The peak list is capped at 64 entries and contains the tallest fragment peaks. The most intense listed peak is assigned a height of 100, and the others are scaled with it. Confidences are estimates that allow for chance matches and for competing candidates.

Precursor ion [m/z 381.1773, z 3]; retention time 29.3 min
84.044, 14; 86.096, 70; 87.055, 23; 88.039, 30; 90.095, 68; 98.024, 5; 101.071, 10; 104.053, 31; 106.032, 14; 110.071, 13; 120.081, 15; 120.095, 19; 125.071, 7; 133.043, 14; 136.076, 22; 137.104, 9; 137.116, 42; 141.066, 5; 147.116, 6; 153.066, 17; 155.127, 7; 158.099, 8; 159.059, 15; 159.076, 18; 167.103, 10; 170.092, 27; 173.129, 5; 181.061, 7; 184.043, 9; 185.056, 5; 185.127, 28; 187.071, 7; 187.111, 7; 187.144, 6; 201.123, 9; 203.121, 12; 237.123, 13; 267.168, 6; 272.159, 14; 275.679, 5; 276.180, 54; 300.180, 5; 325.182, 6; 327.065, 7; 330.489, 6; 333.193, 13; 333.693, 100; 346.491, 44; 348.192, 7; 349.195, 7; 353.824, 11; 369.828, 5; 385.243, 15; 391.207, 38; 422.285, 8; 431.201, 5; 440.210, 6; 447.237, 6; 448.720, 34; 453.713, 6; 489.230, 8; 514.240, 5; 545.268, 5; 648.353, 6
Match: NMDDDR(+10.01)LSR(+10.01)
Conf.: high, 99%
Modified residues: a heavy SILAC label on R6 and a heavy SILAC label on R9; Molecular formula: C30[13C]12H72N8[15N]8O18S; Precursor error: +0.4 ppm; Explained intensity: 44%; Bonds covered: 8 of 8; From protein: Eukaryotic translation initiation factor 3 subunit A (EIF3A, Q14152); Precursor neutral mass: 1140.510 Da; Residues the ladder does not order: none
Interpreted peaks: 333.693 is y(5)++; 86.096 is imm(L/I); 276.180 is y(4)++; 391.207 is y(6)++; 448.720 is y(7)++; 104.053 is imm(M); 88.039 is imm(D); 185.127 is y(1); 87.055 is a(1); 385.243 is y(3); 272.159 is y(2); 201.123 is internal-LS; 325.182 is y(5)-NH3++; 440.210 is y(7)-NH3++; 514.240 is y(8)++; 173.129 is internal-LS-CO

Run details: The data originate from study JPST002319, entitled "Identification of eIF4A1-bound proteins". The origin of the sample is Homo sapiens. The digesting enzyme was trypsin. The peptides were measured on Q Exactive.